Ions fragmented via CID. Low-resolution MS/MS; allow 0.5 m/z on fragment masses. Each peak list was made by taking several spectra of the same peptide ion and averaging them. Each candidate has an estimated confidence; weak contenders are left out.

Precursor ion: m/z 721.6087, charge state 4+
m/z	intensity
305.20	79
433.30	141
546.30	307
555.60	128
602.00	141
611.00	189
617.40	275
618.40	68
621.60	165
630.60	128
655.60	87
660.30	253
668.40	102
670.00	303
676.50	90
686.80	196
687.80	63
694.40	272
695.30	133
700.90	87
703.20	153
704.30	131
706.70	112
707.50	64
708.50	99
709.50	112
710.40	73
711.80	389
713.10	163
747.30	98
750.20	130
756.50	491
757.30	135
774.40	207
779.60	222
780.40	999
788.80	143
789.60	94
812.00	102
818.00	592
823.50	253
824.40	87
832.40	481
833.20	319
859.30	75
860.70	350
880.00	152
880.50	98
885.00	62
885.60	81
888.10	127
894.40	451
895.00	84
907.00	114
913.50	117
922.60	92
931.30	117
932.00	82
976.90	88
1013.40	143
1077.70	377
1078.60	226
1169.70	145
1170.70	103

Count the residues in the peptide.
It contains 25 residues.

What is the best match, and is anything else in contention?
VEPADRHPQC(cam)LC(cam)LSPTYELALQTGK, 0.99

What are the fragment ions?
305.20 y(3), 433.30 y(4), 546.30 y(5), 617.40 y(6), 859.30 y(8), 611.00 y(11)(2+), 668.40 b(6), 788.80 b(13)(2+), 832.40 b(14)(2+), 931.30 b(16)(2+), 1077.70 b(18)(2+), 756.50 b(19)(3+), 1169.70 b(20)(2+), 818.00 b(21)(3+), 860.70 b(22)(3+), 894.40 b(23)(3+), 823.50 b(14)-H2O(2+), 922.60 b(16)-H2O(2+), 1013.40 b(9)-NH3 or b(17)(2+), 618.40 y(6) isotope

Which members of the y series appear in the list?
y3, y4, y5, y6, y8 and y11.

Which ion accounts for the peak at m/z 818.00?
What appears at m/z 818.00 is b(21)(3+), namely the first 21 residues (VEPADRHPQCLCLSPTYELAL), charge 3+.

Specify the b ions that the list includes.
b6, b13, b14, b16, b18, b19, b20, b21, b22 and b23.